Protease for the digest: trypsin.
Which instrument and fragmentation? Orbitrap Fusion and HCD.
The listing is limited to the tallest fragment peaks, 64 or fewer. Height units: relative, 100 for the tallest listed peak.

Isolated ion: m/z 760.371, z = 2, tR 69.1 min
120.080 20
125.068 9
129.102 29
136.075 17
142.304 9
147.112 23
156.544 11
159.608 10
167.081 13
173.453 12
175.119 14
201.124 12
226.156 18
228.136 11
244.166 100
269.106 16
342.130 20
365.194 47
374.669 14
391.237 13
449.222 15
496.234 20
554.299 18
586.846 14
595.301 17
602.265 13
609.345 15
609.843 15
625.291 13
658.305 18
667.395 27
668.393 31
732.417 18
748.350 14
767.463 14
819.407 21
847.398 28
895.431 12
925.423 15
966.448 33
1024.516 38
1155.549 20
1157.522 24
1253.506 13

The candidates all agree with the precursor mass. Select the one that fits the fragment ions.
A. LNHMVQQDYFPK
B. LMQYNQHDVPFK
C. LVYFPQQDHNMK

A = LNHMVQQDYFPK. The matched b and y ions number 12 for A, 2 for B and 1 for C.

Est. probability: 99%
Annotation: {"F immonium": 120.08, "y1-18": 129.10, "Y immonium": 136.08, "y1": 147.11, "y2-18": 226.16, "b2": 228.14, "y2": 244.17, "int(HM)": 269.11, "b3": 365.19, "y3": 391.24, "b4": 496.23, "y4": 554.30, "b5": 595.30, "y7": 925.42, "b8": 966.45, "y8": 1024.52, "y9": 1155.55}